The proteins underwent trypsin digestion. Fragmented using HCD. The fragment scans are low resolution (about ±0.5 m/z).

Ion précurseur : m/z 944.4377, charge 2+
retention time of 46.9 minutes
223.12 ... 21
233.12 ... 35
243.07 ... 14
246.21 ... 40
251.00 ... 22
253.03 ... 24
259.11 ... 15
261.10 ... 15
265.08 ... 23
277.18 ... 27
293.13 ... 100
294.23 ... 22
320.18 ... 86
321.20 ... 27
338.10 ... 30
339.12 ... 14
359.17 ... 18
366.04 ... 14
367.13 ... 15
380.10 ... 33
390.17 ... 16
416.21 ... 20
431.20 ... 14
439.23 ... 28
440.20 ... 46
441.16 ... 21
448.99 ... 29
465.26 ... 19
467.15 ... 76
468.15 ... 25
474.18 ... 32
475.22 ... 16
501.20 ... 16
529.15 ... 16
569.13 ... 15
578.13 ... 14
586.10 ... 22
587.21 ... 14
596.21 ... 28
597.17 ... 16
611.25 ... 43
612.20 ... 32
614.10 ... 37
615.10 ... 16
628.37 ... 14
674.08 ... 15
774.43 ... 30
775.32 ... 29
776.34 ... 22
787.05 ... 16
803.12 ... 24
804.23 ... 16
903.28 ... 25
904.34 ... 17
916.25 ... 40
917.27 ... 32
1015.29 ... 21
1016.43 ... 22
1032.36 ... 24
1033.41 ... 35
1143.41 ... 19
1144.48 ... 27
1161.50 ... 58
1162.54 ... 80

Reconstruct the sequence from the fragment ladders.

Given a precursor m/z of 944.4377 and a charge of 2+, the neutral mass equals 1886.861 Da.

y ions in order from the C-terminus, measured from water plus a proton (19.018):
y2 246.21: +227.19 = possibly A + R, or K/Q + V, or L/I + N (order not shown)
y3 359.17: +112.96 = L/I
y4 474.18: +115.01 = D
y5 611.25: +137.07 = H
y6 774.43: +163.18 = Y
y7 903.28: +128.85 = E
y8 1032.36: +129.08 = E
y9 1161.50: +129.14 = E
The gap from the last y ion to the whole peptide (MH+) is 726.37, which corresponds to a gap, left open

In the b series, reading runs from the N-terminus and begins at a proton (1.007):
b 338.10: +337.09 = a gap, left open
b 467.15: +129.05 = E
b 614.10: +146.95 = F

The complement of y 1161.50 lies 113.28 from b 614.10: L/I

These singly charged ions give only part of the sequence: <337.09>EFLEEEYHDL<227.19>. L stands for leucine or isoleucine, which have the same mass.

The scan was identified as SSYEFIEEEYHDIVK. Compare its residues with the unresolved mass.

SSY weighs 337.127, for the gap of 337.09.
VK weighs 227.163, for the gap of 227.19.
Total: 1886.857 Da calculated, 1886.861 Da from the precursor.

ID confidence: confident
Annotation:
| m/z | ion |
|---|---|
| 246.21 | y2 |
| 320.18 | b3-H2O |
| 338.10 | b3 |
| 359.17 | y3 |
| 439.23 | a4 |
| 448.99 | b4-H2O |
| 467.15 | b4 |
| 468.15 | b4 iso1 |
| 474.18 | y4 |
| 586.10 | a5 |
| 596.21 | b5-H2O |
| 611.25 | y5 |
| 614.10 | b5 |
| 615.10 | b5 iso1 |
| 774.43 | y6 |
| 903.28 | y7 |
| 904.34 | y7 iso1 |
| 1032.36 | y8 |
| 1144.48 | y9-NH3 |
| 1161.50 | y9 |